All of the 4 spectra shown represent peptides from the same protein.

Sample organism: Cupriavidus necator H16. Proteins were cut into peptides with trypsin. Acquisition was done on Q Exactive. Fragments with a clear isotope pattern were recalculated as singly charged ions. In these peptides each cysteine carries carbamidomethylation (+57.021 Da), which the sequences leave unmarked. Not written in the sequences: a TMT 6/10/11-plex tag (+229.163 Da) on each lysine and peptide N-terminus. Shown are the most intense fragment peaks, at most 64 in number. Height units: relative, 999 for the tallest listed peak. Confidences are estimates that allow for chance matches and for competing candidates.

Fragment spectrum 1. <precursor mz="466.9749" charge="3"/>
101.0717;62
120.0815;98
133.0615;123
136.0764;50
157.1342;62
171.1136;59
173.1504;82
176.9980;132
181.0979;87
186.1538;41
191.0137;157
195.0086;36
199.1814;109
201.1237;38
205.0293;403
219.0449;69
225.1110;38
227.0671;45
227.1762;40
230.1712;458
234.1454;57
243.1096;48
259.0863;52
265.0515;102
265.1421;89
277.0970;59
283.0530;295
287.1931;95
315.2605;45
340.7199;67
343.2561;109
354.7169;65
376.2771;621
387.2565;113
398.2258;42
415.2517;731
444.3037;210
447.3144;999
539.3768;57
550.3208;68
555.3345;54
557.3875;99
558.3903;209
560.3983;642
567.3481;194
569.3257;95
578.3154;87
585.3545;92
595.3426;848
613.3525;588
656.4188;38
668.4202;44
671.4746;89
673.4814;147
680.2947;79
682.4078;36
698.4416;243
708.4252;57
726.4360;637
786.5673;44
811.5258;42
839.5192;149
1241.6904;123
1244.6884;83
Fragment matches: 101.0717 is immonium Q | 199.1814 is internal-LI-CO | 227.1762 is internal-LI | 230.1712 is cleaved tag | 287.1931 is b1 | 376.2771 is y1 | 387.2565 is a2 | 398.2258 is b2-NH3 | 415.2517 is b2 | 447.3144 is y2 | 560.3983 is y3 | 585.3545 is a4 | 595.3426 is b4-H2O | 613.3525 is b4 | 673.4814 is y4 | 698.4416 is a5 | 708.4252 is b5-H2O | 726.4360 is b5 | 786.5673 is y5 | 811.5258 is a6 | 839.5192 is b6
ID: GQPTLILAK
Certainty: 0.99

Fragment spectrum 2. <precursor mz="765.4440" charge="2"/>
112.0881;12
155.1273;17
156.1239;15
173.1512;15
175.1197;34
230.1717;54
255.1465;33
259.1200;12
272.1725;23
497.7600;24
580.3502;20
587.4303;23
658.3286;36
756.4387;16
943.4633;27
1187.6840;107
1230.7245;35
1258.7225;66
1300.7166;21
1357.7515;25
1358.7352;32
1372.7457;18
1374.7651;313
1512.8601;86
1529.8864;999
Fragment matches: 112.0881 is immonium R-NH3 | 175.1197 is y1 | 230.1717 is cleaved tag | 255.1465 is y2-NH3 | 272.1725 is y2 | 587.4303 is b1 | 658.3286 is y6 | 756.4387 is prec-H2O^2 | 943.4633 is y9 | 1187.6840 is b7 | 1230.7245 is a8 | 1258.7225 is b8 | 1529.8864 is prec
ID: KGVENSNAPR
Certainty: 0.99

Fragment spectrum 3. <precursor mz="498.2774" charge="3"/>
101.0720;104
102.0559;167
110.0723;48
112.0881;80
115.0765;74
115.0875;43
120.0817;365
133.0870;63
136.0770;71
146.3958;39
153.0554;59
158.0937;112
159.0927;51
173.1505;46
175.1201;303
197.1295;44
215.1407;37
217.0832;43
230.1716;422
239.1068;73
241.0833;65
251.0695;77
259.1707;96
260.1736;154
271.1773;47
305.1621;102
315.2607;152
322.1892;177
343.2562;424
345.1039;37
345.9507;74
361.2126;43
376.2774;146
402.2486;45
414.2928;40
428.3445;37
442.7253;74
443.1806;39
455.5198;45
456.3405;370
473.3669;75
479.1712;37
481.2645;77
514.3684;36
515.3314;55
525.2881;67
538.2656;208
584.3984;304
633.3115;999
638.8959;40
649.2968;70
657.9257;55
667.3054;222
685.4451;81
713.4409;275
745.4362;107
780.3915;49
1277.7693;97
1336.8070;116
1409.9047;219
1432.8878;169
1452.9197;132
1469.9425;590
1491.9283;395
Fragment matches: 101.0720 is immonium Q | 102.0559 is immonium E | 112.0881 is immonium R-NH3 | 120.0817 is immonium F | 158.0937 is y1-NH3 | 175.1201 is y1 | 230.1716 is cleaved tag | 305.1621 is y2-NH3 | 315.2607 is a1 | 322.1892 is y2 | 343.2562 is b1 | 428.3445 is a2 | 456.3405 is b2 | 538.2656 is y4 | 584.3984 is b3 | 649.2968 is y5-H2O | 667.3054 is y5 | 685.4451 is a4 | 713.4409 is b4 | 780.3915 is y6
ID: IIQELESEFR
Certainty: 0.99

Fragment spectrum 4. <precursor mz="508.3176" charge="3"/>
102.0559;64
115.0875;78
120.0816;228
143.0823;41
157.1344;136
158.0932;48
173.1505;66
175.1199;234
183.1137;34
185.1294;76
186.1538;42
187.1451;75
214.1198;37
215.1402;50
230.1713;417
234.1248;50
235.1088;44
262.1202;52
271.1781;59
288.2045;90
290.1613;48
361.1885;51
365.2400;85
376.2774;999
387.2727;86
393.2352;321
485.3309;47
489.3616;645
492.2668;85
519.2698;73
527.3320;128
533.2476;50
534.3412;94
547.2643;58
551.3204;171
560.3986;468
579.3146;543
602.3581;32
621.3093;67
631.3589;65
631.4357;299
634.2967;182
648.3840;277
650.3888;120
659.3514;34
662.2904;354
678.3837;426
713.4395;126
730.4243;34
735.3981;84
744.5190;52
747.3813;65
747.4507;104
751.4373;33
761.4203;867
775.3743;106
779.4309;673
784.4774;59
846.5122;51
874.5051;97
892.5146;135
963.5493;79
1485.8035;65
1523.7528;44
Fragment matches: 115.0875 is internal-AA-CO | 143.0823 is internal-AA | 157.1344 is internal-LA-CO | 185.1294 is internal-LA | 187.1451 is internal-TL-CO | 215.1402 is internal-TL | 230.1713 is cleaved tag | 365.2400 is a1 | 376.2774 is y1 | 393.2352 is b1 | 489.3616 is y2 | 551.3204 is a2 | 560.3986 is y3 | 579.3146 is b2 | 631.4357 is y4 | 650.3888 is a3 | 678.3837 is b3 | 744.5190 is y5 | 751.4373 is a4 | 761.4203 is b4-H2O | 779.4309 is b4 | 874.5051 is b5-H2O | 892.5146 is b5 | 963.5493 is b6
ID: YWVTLAALK
Certainty: 0.99

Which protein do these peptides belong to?
Pyruvate dehydrogenase E1 component (pdhA, Q59097).

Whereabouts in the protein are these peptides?
IIQELESEFR (281-290), GQPTLILAK (387-395), KGVENSNAPR (724-733), YWVTLAALK (855-863).

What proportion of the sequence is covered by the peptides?
38 of 895 residues; coverage 4%.